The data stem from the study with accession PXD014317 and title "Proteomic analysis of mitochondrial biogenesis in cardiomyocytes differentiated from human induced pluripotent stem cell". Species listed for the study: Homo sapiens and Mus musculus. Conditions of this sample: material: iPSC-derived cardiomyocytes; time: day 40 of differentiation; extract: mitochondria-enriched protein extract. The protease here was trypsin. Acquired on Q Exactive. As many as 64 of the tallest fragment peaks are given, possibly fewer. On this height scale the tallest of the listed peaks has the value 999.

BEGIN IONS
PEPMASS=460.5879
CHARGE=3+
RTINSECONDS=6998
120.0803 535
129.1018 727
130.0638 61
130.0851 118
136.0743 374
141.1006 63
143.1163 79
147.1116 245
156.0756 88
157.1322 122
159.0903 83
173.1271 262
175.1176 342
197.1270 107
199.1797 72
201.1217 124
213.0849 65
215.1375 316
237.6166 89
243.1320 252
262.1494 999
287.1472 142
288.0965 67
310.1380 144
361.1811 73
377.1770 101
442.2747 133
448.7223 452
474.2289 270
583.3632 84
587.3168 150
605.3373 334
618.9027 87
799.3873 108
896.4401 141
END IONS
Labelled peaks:
175.1176 y1
262.1494 y2
377.1770 y3
474.2289 y4
237.6166 y4++
587.3168 y5
799.3873 y7
896.4401 y8
448.7223 y8++
243.1320 b2
215.1375 a2
213.0849 PD internal
310.1380 PPD internal
Proposed peptide: LELKPPDIPDSR (prob. 0.99)
Monoisotopic mass: 1378.7456 Da
Precursor error: -2.7 ppm
Bond coverage: 8 of 11
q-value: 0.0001
Taxon: Homo sapiens
Measured neutral mass: 1378.742 Da
Residues whose order the peaks leave open: L1-E2, L3-K4, P6-D7